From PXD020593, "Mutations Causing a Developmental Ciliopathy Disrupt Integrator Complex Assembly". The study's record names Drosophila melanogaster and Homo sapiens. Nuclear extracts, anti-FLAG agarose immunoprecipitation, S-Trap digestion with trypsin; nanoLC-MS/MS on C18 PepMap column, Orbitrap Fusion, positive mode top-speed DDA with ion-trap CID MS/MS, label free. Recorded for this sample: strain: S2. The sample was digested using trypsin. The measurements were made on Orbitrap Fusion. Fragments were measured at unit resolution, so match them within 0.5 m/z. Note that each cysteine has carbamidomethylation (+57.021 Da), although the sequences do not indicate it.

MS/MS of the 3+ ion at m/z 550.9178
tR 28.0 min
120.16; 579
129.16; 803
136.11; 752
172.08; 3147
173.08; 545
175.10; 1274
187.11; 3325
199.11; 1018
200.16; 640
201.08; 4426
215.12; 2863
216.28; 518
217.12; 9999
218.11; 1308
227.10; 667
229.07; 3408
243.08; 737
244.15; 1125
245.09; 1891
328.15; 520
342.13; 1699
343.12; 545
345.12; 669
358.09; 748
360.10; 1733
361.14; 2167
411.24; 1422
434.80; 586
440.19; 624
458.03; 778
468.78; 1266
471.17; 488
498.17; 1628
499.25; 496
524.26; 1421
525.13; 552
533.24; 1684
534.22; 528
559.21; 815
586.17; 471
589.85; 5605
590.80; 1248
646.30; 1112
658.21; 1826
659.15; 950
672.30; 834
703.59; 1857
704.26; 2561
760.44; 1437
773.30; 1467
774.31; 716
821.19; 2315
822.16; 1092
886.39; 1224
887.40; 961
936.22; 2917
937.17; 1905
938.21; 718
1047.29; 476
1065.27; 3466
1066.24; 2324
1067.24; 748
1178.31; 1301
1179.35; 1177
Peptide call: MLDILEDYCHWR (0.99)
Modified residues: only the fixed ones | Theoretical neutral mass: 1649.7330 Da | Precursor error: -0.9 ppm | Intensity explained: 59% | From protein: Chromatin-remodeling complex ATPase chain Iswi (Iswi, Q24368) | Residues the ladder does not order: none
Peak assignments: 136.11: imm Y | 175.10: y1 | 217.12: a2 | 227.10: b2-H2O | 245.09: b2 | 342.13: b3-H2O | 358.09: b6^2+ | 360.10: b3 | 361.14: y2 | 411.24: y5^2+ | 468.78: y6^2+ | 498.17: y3 | 499.25: y3 13C | 524.26: y7-H2O^2+ | 533.24: y7^2+ | 586.17: b5 | 589.85: y8^2+ | 658.21: y4 | 659.15: y4 13C | 704.26: y10^2+ | 760.44: y11^2+ | 821.19: y5 | 822.16: y5 13C | 936.22: y6 | 937.17: y6 13C | 1047.29: y7-H2O | 1065.27: y7 | 1066.24: y7 13C | 1178.31: y8 | 1179.35: y8 13C